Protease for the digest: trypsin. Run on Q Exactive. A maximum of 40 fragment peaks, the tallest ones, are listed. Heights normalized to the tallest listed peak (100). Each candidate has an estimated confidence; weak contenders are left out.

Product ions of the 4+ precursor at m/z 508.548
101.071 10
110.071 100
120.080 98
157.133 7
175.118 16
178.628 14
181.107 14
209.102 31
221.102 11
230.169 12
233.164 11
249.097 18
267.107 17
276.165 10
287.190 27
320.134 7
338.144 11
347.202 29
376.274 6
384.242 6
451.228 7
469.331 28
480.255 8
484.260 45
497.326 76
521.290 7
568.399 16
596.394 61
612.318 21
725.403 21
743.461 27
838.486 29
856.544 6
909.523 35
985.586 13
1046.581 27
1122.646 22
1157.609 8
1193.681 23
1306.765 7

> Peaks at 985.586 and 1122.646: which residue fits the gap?
Observed 137.060, residue mass 137.059, matched to histidine (H).

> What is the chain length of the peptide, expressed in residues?
Length: 16 residues.

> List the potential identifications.
(+229.16)-GPLVFLEHALIQHATR
Certainty: 0.99
Alternative assignments: none found

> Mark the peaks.
y1 175.118, y2 276.165, y3 347.202, y4 484.260, y5 612.318, y6 725.403, y7 838.486, y8 909.523, y9 1046.581, b1 287.190, b2 384.242, b3 497.326, b4 596.394, b5 743.461, b6 856.544, b7 985.586, b8 1122.646, b9 1193.681, b10 1306.765, y10-H2O 1157.609, a3 469.331, a4 568.399, internal HA-CO 181.107, internal HA 209.102, internal EH-H2O 249.097, internal EH 267.107, internal EHA-H2O 320.134, internal EHA 338.144, internal LEHA 451.228, imm Q 101.071, imm H 110.071, imm F 120.080, tag ion 230.169

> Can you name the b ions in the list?
b1, b2, b3, b4, b5, b6, b7, b8, b9 and b10.

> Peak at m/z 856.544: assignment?
The peak at m/z 856.544 comes from b6, that is, the first 6 residues (GPLVFL), charge 1+.

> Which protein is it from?
serine--tRNA ligase (NEMVEDRAFT_v1g239510, A7RN37), residues 198 to 213.